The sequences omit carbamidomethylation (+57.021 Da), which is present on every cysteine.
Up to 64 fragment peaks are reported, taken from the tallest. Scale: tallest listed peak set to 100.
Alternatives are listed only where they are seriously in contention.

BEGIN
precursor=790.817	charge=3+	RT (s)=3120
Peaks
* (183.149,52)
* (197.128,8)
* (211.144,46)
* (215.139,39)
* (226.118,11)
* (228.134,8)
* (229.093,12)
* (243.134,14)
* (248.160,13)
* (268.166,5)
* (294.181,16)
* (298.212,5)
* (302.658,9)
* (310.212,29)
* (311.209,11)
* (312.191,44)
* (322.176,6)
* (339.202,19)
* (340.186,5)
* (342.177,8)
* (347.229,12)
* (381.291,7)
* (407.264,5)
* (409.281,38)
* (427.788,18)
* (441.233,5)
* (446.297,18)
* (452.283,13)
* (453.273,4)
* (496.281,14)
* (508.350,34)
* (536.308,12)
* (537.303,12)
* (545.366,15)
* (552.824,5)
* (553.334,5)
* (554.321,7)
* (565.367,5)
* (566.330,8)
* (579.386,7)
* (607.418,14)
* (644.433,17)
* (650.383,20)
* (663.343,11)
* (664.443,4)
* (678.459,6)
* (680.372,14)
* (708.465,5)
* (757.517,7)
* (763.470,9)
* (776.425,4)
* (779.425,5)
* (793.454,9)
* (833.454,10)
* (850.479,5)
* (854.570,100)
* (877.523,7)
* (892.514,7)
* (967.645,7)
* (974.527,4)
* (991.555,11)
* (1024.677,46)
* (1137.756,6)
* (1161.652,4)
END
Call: ELPITPGALINNLGIPLVVVVTK
Confidence: almost certain, 99%
Other possibilities: none in contention
Mods: none
Backbone bonds with an ion: 16 of 22
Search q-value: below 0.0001
Protein: Dynein light intermediate chain (EmuJ_000071800, A0A087VXH1)
Residues: 278-300
Observed mass: 2369.429 Da
Order not shown by the fragments: E1-L2, P6-A8, I10-N12, T22-K23
Fragment matches:
854.570 → y8
183.149 → int(LP-CO)
1024.677 → y10
211.144 → int(LP)
312.191 → a3
215.139 → a2
409.281 → int(PLVV)
508.350 → int(PLVVV)
310.212 → int(PLV)
339.202 → int(PGAL)
427.788 → y8^2+
446.297 → y4
644.433 → y6
545.366 → y5
607.418 → int(PLVVVV)
243.134 → b2
248.160 → y2
536.308 → b5-H2O
229.093 → int(NN)
347.229 → y3
537.303 → int(PITPGA)
226.118 → int(PGA)
228.134 → int(IN)
566.330 → int(PGALIN)
342.177 → int(INN)
554.321 → b5
757.517 → y7
892.514 → b9
967.645 → y9
1137.756 → y11
322.176 → b3-H2O
340.186 → b3
298.212 → int(ALI)
779.425 → b8
268.166 → int(GIP)
453.273 → b4

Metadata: Species: Echinococcus multilocularis. Vesicle tissue lysed in 8 M urea, reduced, alkylated, short SDS-PAGE, lane cut into five slices, in-gel trypsin digestion; nanoLC C18 40-min gradient on Q Exactive, data-dependent top-10 label-free acquisition. Conditions of this sample: material: metacestode vesicle tissue; method: nanoLC C18, Q Exactive, data-dependent label-free. Digest: trypsin. MS/MS fragmentation: HCD.